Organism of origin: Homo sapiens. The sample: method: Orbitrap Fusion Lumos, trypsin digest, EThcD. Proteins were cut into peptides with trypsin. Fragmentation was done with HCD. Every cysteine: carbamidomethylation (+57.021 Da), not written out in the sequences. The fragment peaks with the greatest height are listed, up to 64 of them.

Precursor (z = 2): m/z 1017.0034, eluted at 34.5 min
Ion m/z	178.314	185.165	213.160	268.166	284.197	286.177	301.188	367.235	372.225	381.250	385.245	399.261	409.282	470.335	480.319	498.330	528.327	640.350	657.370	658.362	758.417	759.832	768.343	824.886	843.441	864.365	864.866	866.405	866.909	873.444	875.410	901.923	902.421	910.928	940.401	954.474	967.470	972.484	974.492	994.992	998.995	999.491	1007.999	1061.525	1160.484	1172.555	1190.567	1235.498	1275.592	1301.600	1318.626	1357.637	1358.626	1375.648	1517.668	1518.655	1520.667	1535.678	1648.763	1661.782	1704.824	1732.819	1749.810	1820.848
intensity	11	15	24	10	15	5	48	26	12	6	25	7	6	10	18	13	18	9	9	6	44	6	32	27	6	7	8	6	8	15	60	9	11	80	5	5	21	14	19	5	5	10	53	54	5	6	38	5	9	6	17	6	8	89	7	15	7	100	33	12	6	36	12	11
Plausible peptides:
- VLATLCGQESTDTERAPGK (confident)
Elemental formula: C83H141N25O32S; Theoretical neutral mass: 2031.9895 Da; Matched intensity: 93%; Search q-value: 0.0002; Organism: Homo sapiens; Observed mass: 2031.992 Da; Order not shown by the fragments: P17-K19
Assigned peaks:
y_3 +PGK: 301.188
y_4 +A: 372.225
y_5 +R: 528.327
y_6 +E: 657.370
y_7 +T: 758.417
y_8 +D: 873.444
y_9 +T: 974.492
y_10 +S: 1061.525
y_11 +E: 1190.567
y_12 +Q: 1318.626
y_13 +G: 1375.648
y_14 +C: 1535.678
y_14++: 768.343
y_15 +L: 1648.763
y_15++: 824.886
y_16 +T: 1749.810
y_16++: 875.410
y_17 +A: 1820.848
y_17++: 910.928
y_18++ +L: 967.470
b_2 +VL: 213.160
b_3 +A: 284.197
b_4 +T: 385.245
b_5 +L: 498.330
b_6 +C: 658.362
b_8 +GQ: 843.441
b_9 +E: 972.484
b_12 +STD: 1275.592
b_15 +TER: 1661.782
b_16 +A: 1732.819
b_16++: 866.909
y_11-H2O: 1172.555
y_12-NH3: 1301.600
y_13-H2O: 1357.637
y_14-H2O: 1517.668
y_14-NH3: 1518.655
y_14-NH3++: 759.832
y_16-H2O++: 866.405
y_17-H2O++: 901.923
y_17-NH3++: 902.421
b_4-H2O: 367.235
b_5-H2O: 480.319
b_6-H2O: 640.350
b_9-H2O: 954.474
b_13-H2O: 1358.626
a_2: 185.165
a_5: 470.335
a_16: 1704.824
parent-H2O++: 1007.999
internal-LAT-H2O: 268.166
internal-LAT: 286.177
internal-LATL: 399.261